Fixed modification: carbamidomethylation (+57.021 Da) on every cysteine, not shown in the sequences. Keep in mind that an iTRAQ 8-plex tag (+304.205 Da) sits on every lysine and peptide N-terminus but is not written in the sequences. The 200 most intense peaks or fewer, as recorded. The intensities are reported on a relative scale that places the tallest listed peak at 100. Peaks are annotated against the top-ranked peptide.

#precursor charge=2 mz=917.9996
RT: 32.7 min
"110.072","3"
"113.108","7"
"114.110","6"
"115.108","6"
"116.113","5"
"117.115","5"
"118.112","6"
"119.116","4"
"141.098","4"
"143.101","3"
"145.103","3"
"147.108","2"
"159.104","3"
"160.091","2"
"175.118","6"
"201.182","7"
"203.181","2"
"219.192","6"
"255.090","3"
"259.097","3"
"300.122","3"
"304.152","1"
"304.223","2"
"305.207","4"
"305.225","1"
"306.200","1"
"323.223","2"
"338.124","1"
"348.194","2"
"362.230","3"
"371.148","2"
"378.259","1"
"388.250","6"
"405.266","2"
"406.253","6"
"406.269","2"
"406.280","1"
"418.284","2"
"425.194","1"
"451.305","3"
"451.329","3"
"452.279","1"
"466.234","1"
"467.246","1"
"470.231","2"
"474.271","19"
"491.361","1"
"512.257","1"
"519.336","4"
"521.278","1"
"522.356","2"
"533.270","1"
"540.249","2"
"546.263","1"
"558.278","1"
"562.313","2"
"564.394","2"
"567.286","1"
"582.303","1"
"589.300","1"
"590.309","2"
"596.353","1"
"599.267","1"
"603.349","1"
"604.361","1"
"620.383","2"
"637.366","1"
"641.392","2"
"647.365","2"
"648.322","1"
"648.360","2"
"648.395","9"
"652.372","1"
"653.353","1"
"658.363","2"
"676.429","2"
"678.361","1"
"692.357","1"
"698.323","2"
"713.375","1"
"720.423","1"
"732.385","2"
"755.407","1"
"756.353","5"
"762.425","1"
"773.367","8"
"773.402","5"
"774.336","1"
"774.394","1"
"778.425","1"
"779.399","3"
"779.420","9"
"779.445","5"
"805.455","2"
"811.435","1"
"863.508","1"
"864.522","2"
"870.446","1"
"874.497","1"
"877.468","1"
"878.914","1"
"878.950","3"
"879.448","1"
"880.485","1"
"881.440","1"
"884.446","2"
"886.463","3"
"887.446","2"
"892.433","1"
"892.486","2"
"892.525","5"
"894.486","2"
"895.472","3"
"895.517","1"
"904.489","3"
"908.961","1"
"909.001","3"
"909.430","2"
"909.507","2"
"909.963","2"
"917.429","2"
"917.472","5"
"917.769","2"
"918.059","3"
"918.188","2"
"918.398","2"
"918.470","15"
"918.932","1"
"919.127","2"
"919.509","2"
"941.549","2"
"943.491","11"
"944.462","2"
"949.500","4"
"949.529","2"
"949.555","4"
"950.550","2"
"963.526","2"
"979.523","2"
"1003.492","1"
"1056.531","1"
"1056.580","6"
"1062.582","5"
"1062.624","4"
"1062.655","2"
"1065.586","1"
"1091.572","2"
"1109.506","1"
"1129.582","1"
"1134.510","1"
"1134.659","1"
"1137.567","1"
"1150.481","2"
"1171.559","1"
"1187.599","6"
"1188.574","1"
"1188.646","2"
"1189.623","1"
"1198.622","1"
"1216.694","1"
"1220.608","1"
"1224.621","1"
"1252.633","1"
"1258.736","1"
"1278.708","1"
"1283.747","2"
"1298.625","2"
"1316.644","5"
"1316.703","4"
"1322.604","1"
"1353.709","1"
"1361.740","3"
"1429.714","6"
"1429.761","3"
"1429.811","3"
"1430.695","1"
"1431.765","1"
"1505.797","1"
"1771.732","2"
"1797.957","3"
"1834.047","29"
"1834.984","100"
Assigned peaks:
  1834.984 prec
  474.271 y4
  943.491 y9
  648.395 b3
  779.420 b4
  773.367 y7
  113.108 reporter ion
  115.108 reporter ion
  1429.714 y13
  118.112 reporter ion
  1187.599 y11
  406.253 b1
  1056.580 y10
  114.110 reporter ion
  175.118 y1
  892.525 b5
  116.113 reporter ion
  117.115 reporter ion
  1316.644 y12
  756.353 y7-NH3
  519.336 b2
  1062.624 b7
  119.116 reporter ion
  1361.740 b10
  909.001 prec-H2O^2
  886.463 y8
  1298.625 y12-H2O
  909.507 prec-H2O^2 isotope
  949.529 b6
  620.383 a3
  378.259 a1
  589.300 y5
  874.497 b5-H2O
  599.267 int(PSDAVE)
Interpretation: TLEMIGLPSDAVER
Assignment confidence: 0.99
PTMs: only the fixed ones | Chemical formula: C72[13C]7H135N20[15N]O26S | Bond coverage: 10 of 13 | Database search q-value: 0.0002 | Order not fixed by the main ion series: P8-S9, A11-E13

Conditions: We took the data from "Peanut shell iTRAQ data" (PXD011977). Sampled organism(s): Arachis hypogaea. The peptides result from digestion with trypsin. The measurements were made on TripleTOF 5600.